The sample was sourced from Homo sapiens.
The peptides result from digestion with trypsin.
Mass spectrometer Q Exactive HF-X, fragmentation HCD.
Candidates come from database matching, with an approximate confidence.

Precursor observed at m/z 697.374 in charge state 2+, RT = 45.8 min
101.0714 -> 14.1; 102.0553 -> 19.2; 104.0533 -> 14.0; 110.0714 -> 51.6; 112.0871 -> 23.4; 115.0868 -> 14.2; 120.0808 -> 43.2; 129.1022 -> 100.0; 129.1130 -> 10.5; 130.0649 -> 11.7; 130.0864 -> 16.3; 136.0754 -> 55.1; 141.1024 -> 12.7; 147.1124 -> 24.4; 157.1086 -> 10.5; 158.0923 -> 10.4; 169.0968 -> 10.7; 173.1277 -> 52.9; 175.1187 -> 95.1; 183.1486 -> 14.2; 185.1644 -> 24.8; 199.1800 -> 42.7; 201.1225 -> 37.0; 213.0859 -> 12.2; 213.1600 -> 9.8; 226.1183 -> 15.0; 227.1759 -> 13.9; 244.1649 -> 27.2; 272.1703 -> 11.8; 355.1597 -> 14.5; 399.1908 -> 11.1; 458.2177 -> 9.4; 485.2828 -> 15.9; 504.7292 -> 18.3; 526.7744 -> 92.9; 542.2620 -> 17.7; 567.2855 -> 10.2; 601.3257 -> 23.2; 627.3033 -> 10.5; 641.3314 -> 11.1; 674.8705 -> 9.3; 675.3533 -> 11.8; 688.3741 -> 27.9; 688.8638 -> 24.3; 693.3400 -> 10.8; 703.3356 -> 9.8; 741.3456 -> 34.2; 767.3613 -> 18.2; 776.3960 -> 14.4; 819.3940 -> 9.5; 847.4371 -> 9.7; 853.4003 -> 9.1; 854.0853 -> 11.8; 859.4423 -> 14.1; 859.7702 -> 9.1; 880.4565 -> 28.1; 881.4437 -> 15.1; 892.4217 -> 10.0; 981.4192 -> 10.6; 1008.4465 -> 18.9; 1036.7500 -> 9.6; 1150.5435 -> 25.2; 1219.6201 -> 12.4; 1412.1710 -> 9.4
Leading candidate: LLDSLREQYTR [90%]
Chemical formula: C60H100N18O20
Calculated monoisotopic mass: 1392.7361 Da
Share of listed intensity explained: 35%
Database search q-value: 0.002
From protein: SEC14 domain and spectrin repeat-containing protein 1 (SESTD1, Q86VW0)
Location: 250-260
Organism: Homo sapiens
Peaks accounted for:
y1: 175.1187
y4: 567.2855
y8++: 526.7744
b2: 227.1759
b10: 1219.6201
y1-H2O: 157.1086
y1-NH3: 158.0923
y9-NH3: 1150.5435
a2: 199.1800
prec-H2O++: 688.3741
prec-NH3++: 688.8638
immonium Q: 101.0714
immonium E: 102.0553
immonium R-NH3: 112.0871
immonium R: 129.1130
immonium Y: 136.0754